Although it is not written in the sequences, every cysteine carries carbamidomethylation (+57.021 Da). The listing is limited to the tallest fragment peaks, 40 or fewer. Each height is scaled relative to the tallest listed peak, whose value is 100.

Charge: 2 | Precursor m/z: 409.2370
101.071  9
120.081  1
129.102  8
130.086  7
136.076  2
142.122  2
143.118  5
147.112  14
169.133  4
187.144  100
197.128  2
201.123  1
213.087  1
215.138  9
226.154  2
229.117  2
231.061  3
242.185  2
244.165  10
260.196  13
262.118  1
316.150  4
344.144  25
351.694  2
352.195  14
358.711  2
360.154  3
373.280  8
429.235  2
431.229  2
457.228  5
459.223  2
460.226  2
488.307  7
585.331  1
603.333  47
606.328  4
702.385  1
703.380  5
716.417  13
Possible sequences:
#1 TLDDLIK | 0.45
#2 TLDDIIK | 0.45
#3 TLDDLLK | 0.10
Fragment annotation (first sequence): y1-H2O = 129.10 | y1-NH3 = 130.09 | y1 = 147.11 | a2 = 187.14 | b2-H2O = 197.13 | LD-CO internal = 201.12 | b2 = 215.14 | LD internal = 229.12 | DD internal = 231.06 | y2-H2O = 242.19 | y2 = 260.20 | LDD internal = 344.14 | y6^2+ = 358.71 | y3 = 373.28 | LDDL internal = 457.23 | y4 = 488.31 | y5 = 603.33 | y6 = 716.42

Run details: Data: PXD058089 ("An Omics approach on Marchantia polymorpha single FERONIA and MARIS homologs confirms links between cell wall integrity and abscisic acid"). The sample material stems from Marchantia polymorpha. Sample conditions: run type: fraction series; material: thallus with rhizoids; pooled conditions: Tak-1, Tak-2, Mpfer-1, Mpmri-1; extract: strong cation exchange fractionation; fraction: SCX fraction 5. Peptides were produced with trypsin as the protease. MS/MS on Q Exactive Plus, fragmentation by HCD.